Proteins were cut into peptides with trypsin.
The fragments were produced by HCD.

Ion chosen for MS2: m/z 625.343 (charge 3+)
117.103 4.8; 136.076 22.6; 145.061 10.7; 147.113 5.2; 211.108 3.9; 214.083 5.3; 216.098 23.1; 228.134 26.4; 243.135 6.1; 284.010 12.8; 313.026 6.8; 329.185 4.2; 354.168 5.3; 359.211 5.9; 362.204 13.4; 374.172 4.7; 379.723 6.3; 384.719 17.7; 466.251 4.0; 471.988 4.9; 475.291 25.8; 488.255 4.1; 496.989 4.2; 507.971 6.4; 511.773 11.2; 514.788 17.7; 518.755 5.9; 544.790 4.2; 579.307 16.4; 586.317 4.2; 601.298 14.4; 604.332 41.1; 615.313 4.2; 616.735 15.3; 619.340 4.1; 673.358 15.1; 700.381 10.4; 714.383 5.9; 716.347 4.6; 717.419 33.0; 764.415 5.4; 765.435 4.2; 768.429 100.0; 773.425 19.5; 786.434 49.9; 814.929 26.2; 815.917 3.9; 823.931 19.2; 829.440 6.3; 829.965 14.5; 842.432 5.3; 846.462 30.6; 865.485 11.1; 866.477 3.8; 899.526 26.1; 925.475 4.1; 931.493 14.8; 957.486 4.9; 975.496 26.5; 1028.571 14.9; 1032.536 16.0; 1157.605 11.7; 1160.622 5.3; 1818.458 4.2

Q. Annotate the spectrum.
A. b2 = 145.061; y1 = 147.113; b3 = 216.098; int(LN) = 228.134; int(EI) = 243.135; b4 = 329.185; y6^2 = 359.211; y3 = 362.204; b8-H2O^2 = 384.719; y4 = 475.291; y8^2 = 488.255; b10^2 = 514.788; y9^2 = 544.790; b11^2 = 579.307; y5-H2O = 586.317; y5 = 604.332; precursor-H2O^3 = 619.340; b7 = 673.358; b13^2 = 700.381; y6 = 717.419; y13-H2O^2 = 764.415; b8-H2O = 768.429; y13^2 = 773.425; b8 = 786.434; y7-NH3 = 829.440; y14^2 = 829.965; y7 = 846.462; y15^2 = 865.485; b9 = 899.526; y8-H2O = 957.486; y8 = 975.496; b10 = 1028.571; b11 = 1157.605

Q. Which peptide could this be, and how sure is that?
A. SGALSKEILEELQ[+0.9840]LNTK
Match probability: 99%